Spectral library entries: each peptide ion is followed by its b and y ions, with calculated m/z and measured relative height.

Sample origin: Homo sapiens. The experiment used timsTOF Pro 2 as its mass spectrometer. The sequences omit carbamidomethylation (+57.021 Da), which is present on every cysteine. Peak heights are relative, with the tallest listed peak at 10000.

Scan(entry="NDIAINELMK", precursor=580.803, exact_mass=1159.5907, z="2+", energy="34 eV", masses=[230.077, 278.153, 343.161, 391.237, 414.198, 520.280, 634.323, 747.407, 770.368, 818.444, 931.528, 1046.555], heights=[4438, 2900, 3047, 2041, 4763, 2959, 2900, 2810, 2219, 10000, 4172, 1569], ion=["b2", "y2", "b3", "y3", "b4", "y4", "y5", "y6", "b7", "y7", "y8", "y9"])

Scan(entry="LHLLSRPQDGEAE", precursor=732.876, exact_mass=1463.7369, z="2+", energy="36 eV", masses=[251.150, 364.234, 477.318, 720.452, 745.300, 988.433, 1101.517, 1214.601], heights=[10000, 9893, 5220, 6089, 6631, 5654, 5654, 978], ion=["b2", "b3", "b4", "b6", "y7", "y9", "y10", "y11"])

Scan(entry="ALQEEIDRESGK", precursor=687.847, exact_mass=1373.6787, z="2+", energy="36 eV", masses=[313.187, 442.230, 571.272, 576.310, 691.337, 799.383, 804.421, 933.464, 955.484, 1062.506, 1084.527, 1171.559, 1190.565], heights=[9189, 8516, 8647, 10000, 6079, 1216, 7163, 7295, 5405, 1351, 6079, 4324, 5811], ion=["b3", "b4", "b5", "y5", "y6", "b7", "y7", "y8", "b8", "y9", "b9", "b10", "y10"])

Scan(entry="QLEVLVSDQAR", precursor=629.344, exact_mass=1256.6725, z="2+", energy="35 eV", masses=[242.150, 371.193, 374.215, 489.242, 576.274, 583.345, 675.342, 788.426, 887.495, 1016.537, 1129.621], heights=[9312, 8726, 5586, 4019, 4216, 2157, 4607, 5293, 10000, 2451, 2059], ion=["b2", "b3", "y3", "y4", "y5", "b5", "y6", "y7", "y8", "y9", "y10"])

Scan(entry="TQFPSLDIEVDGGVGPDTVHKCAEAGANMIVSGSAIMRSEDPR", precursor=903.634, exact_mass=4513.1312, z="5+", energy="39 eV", masses=[474.235, 516.241, 581.288, 609.798, 653.314, 702.849, 759.374, 890.415, 917.451, 1031.504, 1161.535, 1161.568, 1359.643, 1404.690, 1458.711], heights=[5089, 7630, 10000, 4648, 3333, 4211, 5000, 7015, 3245, 7719, 6401, 3333, 5000, 3070, 790], ion=["b4", "y4", "y10++", "y11++", "y12++", "y13++", "y6", "y7", "y17++", "b9", "y22++", "y10", "b13", "y13", "b14"])

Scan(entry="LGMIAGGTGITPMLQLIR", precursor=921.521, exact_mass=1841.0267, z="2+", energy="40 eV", masses=[302.153, 401.287, 415.237, 486.274, 529.346, 543.296, 600.317, 642.430, 701.365, 758.387, 870.523, 871.471, 971.571, 972.518, 1084.655, 1141.676, 1242.724, 1299.745, 1356.767, 1427.804, 1441.754, 1554.838], heights=[10000, 6748, 3171, 9429, 3901, 4634, 732, 5039, 8291, 5771, 8535, 4473, 8047, 4309, 3252, 4229, 3333, 1464, 6016, 3660, 1626, 2032], ion=["b3", "y3", "b4", "b5", "y4", "b6", "b7", "y5", "b8", "b9", "y7", "b10", "y8", "b11", "y9", "y10", "y11", "y12", "y13", "y14", "b15", "b16"])

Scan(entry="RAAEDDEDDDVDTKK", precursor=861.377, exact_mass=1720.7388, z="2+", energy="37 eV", masses=[275.208, 376.255, 543.252, 590.351, 658.279, 705.378, 787.322, 820.405, 902.349, 935.432, 1017.376, 1064.474, 1132.402, 1179.501, 1346.498, 1447.546, 1575.641], heights=[9058, 5767, 5176, 10000, 6118, 6235, 4353, 3765, 5767, 4587, 2705, 3882, 3999, 4824, 2354, 2354, 2235], ion=["y2", "y3", "b5", "y5", "b6", "y6", "b7", "y7", "b8", "y8", "b9", "y9", "b10", "y10", "b12", "b13", "b14"])

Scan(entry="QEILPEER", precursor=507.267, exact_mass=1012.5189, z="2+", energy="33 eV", masses=[304.162, 433.204, 530.257, 643.341, 756.425, 885.468], heights=[10000, 4963, 8936, 2625, 5317, 4255], ion=["y2", "y3", "y4", "y5", "y6", "y7"])

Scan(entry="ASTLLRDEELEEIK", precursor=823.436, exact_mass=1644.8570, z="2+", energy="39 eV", masses=[389.239, 518.282, 631.366, 886.463, 889.451, 1015.505, 1128.589, 1386.675], heights=[5137, 10000, 8242, 9863, 1216, 4729, 4729, 1487], ion=["y3", "y4", "y5", "b8", "y7", "b9", "b10", "b12"])

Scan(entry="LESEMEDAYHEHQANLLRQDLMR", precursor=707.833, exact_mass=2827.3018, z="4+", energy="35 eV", masses=[330.166, 419.243, 459.209, 615.343, 662.329, 679.372, 747.902, 800.323, 812.423, 880.952, 962.484, 998.003, 1044.598, 1055.516, 1120.037, 1185.557], heights=[9136, 7241, 3621, 7500, 1982, 6465, 5688, 7241, 7759, 4656, 8706, 6465, 1638, 10000, 6123, 5947], ion=["b3", "y3", "b4", "y10++", "y5", "y11++", "y12++", "b13++", "y13++", "y14++", "y15++", "y16++", "y8", "y17++", "y18++", "y19++"])

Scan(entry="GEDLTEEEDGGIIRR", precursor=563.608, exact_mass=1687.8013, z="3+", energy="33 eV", masses=[302.098, 331.220, 336.219, 444.304, 458.254, 522.775, 587.297, 614.410, 637.820, 671.431, 694.362, 751.876, 786.458, 1044.543, 1173.586], heights=[3513, 594, 5137, 3352, 4270, 7188, 4434, 2433, 10000, 2487, 4919, 5029, 2000, 2271, 1838], ion=["b3", "y2", "y6++", "y3", "y8++", "y9++", "y10++", "y5", "y11++", "y6", "y12++", "y13++", "y7", "y9", "y10"])

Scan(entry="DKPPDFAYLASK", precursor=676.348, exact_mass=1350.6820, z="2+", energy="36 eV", masses=[234.145, 305.182, 581.329, 652.366, 771.367, 799.435, 914.462, 934.430, 1011.515, 1108.567, 1118.552], heights=[10000, 5605, 7104, 5234, 5703, 841, 6636, 7012, 6167, 7383, 4861], ion=["y2", "y3", "y5", "y6", "b7", "y7", "y8", "b8", "y9", "y10", "b10"])